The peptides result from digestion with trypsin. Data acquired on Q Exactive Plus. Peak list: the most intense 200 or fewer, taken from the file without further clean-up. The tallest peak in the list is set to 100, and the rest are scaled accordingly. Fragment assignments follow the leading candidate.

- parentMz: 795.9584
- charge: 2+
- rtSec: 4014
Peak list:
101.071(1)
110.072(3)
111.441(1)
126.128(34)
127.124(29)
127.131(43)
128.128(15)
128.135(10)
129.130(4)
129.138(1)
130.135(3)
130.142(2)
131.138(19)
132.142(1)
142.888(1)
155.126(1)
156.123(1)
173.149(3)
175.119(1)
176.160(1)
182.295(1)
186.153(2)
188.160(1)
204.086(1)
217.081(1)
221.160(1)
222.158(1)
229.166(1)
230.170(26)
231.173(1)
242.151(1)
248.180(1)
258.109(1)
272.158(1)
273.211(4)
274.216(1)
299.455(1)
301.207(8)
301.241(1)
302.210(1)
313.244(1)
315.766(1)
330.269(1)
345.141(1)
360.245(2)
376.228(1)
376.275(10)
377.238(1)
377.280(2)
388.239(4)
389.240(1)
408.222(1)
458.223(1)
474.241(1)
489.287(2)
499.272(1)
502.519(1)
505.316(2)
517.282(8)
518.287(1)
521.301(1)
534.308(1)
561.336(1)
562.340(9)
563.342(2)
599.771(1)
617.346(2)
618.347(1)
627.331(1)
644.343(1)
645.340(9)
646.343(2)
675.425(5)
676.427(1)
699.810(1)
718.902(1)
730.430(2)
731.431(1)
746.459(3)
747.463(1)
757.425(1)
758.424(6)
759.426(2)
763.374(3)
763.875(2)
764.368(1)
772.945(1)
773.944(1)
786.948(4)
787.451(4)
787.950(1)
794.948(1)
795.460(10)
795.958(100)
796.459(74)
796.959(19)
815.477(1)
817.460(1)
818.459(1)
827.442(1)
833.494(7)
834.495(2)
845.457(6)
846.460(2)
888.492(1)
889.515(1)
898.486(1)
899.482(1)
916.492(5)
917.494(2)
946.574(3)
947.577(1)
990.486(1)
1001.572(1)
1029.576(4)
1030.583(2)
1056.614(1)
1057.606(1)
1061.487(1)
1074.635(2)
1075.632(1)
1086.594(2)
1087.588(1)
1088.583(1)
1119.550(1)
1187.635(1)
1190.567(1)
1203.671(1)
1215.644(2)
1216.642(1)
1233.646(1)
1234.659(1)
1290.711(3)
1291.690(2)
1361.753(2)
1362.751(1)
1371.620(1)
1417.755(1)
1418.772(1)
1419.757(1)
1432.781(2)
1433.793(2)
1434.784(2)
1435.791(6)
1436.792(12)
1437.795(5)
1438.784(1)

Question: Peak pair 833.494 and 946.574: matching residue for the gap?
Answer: Subtraction gives 113.080, which matches the residue mass of leucine or isoleucine (L/I) (113.084).

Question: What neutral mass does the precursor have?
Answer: Evaluating 2 × (m/z − 1.00728) gives 1589.902 Da.

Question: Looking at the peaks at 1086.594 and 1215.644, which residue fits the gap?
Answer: Delta = 129.050; match: glutamate (E) (residue mass 129.043).

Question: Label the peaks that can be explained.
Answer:
376.275 y1
505.316 y2
562.340 y3
675.425 y4
746.459 y5
833.494 y6
946.574 y7
1074.635 y8
1203.671 y9
1290.711 y10
301.207 b1
388.239 b2
517.282 b3
645.340 b4
758.424 b5
845.457 b6
916.492 b7
1029.576 b8
1086.594 b9
1215.644 b10
815.477 y6-H2O
1057.606 y8-NH3
499.272 b3-H2O
627.331 b4-H2O
827.442 b6-H2O
898.486 b7-H2O
273.211 a1
360.245 a2
489.287 a3
617.346 a4
730.430 a5
817.460 a6
786.948 p-H2O 2+
795.958 p 2+
217.081 internal SE
242.151 internal QL
258.109 internal EQ
272.158 internal LSA
345.141 internal SEQ
458.223 internal SEQL
101.071 imm Q
230.170 whole tag
126.128 reporter ion
127.124 reporter ion
127.131 reporter ion
128.128 reporter ion
128.135 reporter ion
129.130 reporter ion
129.138 reporter ion
130.135 reporter ion
130.142 reporter ion
131.138 reporter ion
132.142 reporter ion M+1
231.173 whole tag M+1
274.216 a1 M+1
302.210 b1 M+1
377.280 y1 M+1
389.240 b2 M+1
518.287 b3 M+1
563.342 y3 M+1
618.347 a4 M+1
646.343 b4 M+1
676.427 y4 M+1
731.431 a5 M+1
747.463 y5 M+1
759.426 b5 M+1
787.451 p-H2O 2+ M+1
787.950 p-H2O 2+ M+2
796.459 p 2+ M+1
796.959 p 2+ M+2
818.459 a6 M+1
834.495 y6 M+1
846.460 b6 M+1
899.482 b7-H2O M+1
917.494 b7 M+1
947.577 y7 M+1
1030.583 b8 M+1
1075.632 y8 M+1
1216.642 b10 M+1

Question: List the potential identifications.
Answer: (tmt)-ASEQLSALGEK(tmt) (99%)

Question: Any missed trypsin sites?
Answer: No site was missed.

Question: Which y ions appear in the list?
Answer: y1, y2, y3, y4, y5, y6, y7, y8, y9 and y10.

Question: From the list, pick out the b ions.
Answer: b1, b2, b3, b4, b5, b6, b7, b8, b9 and b10.